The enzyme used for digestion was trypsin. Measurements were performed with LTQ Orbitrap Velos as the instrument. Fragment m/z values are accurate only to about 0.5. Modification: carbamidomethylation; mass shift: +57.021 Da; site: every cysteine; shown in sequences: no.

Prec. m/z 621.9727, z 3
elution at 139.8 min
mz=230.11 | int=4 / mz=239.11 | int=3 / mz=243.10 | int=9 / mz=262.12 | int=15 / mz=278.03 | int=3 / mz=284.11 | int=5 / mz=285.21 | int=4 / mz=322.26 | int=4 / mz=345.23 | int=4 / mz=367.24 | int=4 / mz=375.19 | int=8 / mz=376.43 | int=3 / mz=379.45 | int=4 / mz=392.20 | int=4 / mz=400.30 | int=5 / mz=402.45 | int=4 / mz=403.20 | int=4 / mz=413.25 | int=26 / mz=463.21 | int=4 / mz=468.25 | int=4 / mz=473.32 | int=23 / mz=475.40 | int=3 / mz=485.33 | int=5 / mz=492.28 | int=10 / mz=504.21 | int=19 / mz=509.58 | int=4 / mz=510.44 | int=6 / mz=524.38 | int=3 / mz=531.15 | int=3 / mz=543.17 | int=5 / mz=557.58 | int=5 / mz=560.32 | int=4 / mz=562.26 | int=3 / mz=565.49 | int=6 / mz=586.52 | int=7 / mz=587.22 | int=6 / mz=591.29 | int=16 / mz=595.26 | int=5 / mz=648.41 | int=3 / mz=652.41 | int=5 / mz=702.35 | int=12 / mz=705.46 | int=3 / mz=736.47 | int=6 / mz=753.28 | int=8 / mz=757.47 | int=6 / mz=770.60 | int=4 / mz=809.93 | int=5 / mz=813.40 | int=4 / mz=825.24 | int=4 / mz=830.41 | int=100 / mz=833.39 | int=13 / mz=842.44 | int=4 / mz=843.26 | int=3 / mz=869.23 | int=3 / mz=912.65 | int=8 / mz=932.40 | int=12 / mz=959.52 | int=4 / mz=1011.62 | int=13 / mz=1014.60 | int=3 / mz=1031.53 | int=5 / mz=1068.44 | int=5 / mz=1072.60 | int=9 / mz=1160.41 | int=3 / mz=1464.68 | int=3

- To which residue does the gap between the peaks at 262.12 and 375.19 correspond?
  Difference 113.07, in line with leucine or isoleucine (L/I) (residue mass 113.08).

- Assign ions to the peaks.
  262.12: y2+, 375.19: y3+, 504.21: y4+, 591.29: y5+, 833.39: y7+, 648.41: y11++, 1160.41: b10+, 932.40: b8+ or y8+

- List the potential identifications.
  1. GHCDVTYVVEISELSR (almost certain, 99%)

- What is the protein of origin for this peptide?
  peptidylprolyl isomerase (CGC20_8565, A0A504X156), residues 256 to 271; the same sequence is also encoded elsewhere (other genes: 1).

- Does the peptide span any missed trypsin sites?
  It has none.

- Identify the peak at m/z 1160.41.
  For m/z 1160.41, the assignment is b10+: the first 10 residues (GHCDVTYVVE), charge 1+.

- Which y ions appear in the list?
  y2, y3, y4, y5, y7 and y11.